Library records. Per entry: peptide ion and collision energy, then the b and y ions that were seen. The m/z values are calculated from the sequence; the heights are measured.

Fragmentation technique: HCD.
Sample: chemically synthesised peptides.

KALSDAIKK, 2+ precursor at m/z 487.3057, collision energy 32
147.113 39 y1
200.139 13 b2
275.208 41 y2
313.223 10 b3
388.292 7 y3
459.329 19 y4
515.282 11 b5
574.356 9 y5
586.320 17 b6
661.388 39 y6
699.404 39 b7
774.472 76 y7
827.499 14 b8
845.509 100 y8

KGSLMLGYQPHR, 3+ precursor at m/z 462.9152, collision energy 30
137.081 2 b3²⁺
175.119 19 y1
205.119 13 y3²⁺
312.178 8 y2
315.686 1 b6²⁺
344.197 2 b7²⁺
350.680 2 y5²⁺
379.191 3 y6²⁺
386.240 9 b4
409.231 100 y3
435.733 2 y7²⁺
501.253 2 y8²⁺
517.280 24 b5
537.289 16 y4
538.284 3 b10²⁺
630.364 8 b6
687.386 34 b7
700.353 8 y5
757.374 28 y6
850.449 15 b8
870.458 7 y7
978.508 2 b9
1001.499 2 y8

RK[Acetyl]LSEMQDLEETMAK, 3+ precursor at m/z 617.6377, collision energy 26
147.113 4 y1
218.150 11 y2
328.690 3 b5²⁺
349.190 4 y3
394.210 10 b6²⁺
411.207 4 y7²⁺
440.298 18 b3
450.238 13 y4
458.239 4 b7²⁺
515.753 26 b8²⁺
527.330 16 b4
532.750 5 y9²⁺
572.295 4 b9²⁺
579.281 23 y5
656.373 100 b5
708.323 63 y6
787.413 53 b6
821.407 30 y7
915.472 12 b7
936.434 68 y8
1030.499 30 b8
1064.493 20 y9

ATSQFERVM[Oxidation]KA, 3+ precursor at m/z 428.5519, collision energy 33
173.092 73 b2
218.150 62 y2
310.681 6 y5²⁺
365.185 19 y3
375.202 16 y6²⁺
448.737 52 y7²⁺
460.235 5 b8²⁺
464.254 6 y4
512.766 29 y8²⁺
556.282 82 y9²⁺
597.800 5 b10²⁺
606.806 16 y10²⁺
620.355 22 y5
749.397 42 y6
896.466 100 y7
919.463 5 b8
1024.524 8 y8